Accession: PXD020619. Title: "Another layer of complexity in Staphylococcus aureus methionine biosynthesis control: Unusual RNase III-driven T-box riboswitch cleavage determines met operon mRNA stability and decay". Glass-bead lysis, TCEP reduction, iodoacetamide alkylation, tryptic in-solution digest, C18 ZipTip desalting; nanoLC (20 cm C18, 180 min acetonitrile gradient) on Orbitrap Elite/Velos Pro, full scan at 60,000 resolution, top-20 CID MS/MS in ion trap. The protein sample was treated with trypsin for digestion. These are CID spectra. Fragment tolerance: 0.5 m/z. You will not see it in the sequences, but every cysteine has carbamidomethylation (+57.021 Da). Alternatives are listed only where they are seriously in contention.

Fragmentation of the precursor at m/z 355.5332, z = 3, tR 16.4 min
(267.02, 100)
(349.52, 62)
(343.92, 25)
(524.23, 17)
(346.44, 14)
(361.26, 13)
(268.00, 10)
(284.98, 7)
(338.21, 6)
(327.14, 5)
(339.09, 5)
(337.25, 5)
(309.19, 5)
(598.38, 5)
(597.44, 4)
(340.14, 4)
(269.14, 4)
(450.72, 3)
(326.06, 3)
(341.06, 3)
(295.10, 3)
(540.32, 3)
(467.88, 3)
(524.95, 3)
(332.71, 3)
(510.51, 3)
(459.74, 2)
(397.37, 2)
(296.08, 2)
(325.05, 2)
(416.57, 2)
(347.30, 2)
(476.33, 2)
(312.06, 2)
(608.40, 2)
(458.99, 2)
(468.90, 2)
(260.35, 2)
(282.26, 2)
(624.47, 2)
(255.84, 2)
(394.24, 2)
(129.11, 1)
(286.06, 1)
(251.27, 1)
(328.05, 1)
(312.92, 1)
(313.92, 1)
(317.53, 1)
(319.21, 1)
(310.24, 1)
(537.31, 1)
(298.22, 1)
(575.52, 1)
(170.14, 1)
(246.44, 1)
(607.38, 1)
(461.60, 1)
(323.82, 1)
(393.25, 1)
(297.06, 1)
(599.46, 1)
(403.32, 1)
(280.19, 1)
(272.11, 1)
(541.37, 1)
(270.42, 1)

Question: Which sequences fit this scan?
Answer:
  QSQPNIHIK	very strong, 99%

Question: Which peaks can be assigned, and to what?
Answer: [(327.14, "b3-NH3"), (343.92, "b3"), (349.52, "precursor-H2O+++"), (361.26, "y6++"), (397.37, "y3"), (510.51, "y4")]